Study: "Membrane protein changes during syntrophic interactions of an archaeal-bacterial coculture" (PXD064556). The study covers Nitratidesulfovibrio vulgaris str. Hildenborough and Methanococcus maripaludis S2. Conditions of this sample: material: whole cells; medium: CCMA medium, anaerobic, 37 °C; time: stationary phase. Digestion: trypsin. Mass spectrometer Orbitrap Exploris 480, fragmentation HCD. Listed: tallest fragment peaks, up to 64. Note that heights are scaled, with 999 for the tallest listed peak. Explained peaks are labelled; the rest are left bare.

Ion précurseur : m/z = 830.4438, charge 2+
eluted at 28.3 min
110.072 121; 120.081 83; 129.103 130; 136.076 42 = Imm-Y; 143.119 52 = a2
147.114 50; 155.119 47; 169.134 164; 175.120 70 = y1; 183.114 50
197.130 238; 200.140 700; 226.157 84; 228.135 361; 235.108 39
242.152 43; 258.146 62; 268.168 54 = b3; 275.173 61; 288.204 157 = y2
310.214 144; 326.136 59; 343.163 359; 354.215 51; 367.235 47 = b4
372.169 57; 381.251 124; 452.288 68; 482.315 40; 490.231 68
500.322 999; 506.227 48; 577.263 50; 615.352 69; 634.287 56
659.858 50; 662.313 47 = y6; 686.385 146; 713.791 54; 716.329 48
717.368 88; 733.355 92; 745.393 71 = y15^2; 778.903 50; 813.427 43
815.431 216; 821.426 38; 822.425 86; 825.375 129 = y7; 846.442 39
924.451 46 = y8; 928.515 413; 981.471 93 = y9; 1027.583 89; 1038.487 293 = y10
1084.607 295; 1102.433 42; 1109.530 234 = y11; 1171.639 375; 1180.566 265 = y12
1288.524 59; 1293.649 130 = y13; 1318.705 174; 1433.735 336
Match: AVPVIAAGGVYSGDDIR
P(correct): 99%
Modified residues: none
Chemical formula: C73H118N20O24
Calculated mass: 1658.8628 Da
Precursor mass error: +6.2 ppm
Intensity explained: 19%
Backbone bonds with an ion: 12 of 16
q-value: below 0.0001
From protein: Oxidoreductase, 2-nitropropane dioxygenase family (DVU_2064, Q72AD3)
Position in protein: 212-228
Species: Nitratidesulfovibrio vulgaris
Observed mass: 1658.873 Da
Order not shown by the fragments: A1-V2, S12-D15